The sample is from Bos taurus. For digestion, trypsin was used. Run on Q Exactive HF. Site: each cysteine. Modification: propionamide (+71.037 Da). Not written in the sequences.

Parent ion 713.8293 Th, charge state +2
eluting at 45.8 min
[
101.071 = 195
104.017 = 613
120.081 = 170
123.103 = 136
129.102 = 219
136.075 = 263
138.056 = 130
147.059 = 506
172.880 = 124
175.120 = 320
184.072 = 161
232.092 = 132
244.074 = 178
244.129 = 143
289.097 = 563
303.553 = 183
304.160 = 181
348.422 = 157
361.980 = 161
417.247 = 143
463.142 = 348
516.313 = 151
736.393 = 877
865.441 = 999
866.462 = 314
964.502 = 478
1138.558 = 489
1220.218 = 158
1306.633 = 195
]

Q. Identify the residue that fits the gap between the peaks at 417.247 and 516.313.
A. A residue mass of 99.068, that of valine (V), matches the observed gap of 99.066.

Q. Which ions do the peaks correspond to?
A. y1 = 175.120, y2 = 304.160, y3 = 417.247, y4 = 516.313, y6 = 736.393, y7 = 865.441, y8 = 964.502, y9 = 1138.558, b2 = 289.097, b3 = 463.142, a1 = 147.059, Imm-Y = 136.075

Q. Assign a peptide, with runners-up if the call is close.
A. CNCVEGYVLER, 99%

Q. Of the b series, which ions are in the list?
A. b2 and b3.

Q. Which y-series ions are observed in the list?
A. y1, y2, y3, y4, y6, y7, y8 and y9.

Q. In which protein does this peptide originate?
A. Low-density lipoprotein receptor-related protein 2 (LRP2, F1N6H1), residues 372 to 382.

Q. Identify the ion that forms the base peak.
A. The m/z 865.441 peak is y7, meaning the last 7 residues (EGYVLER), charge 1+.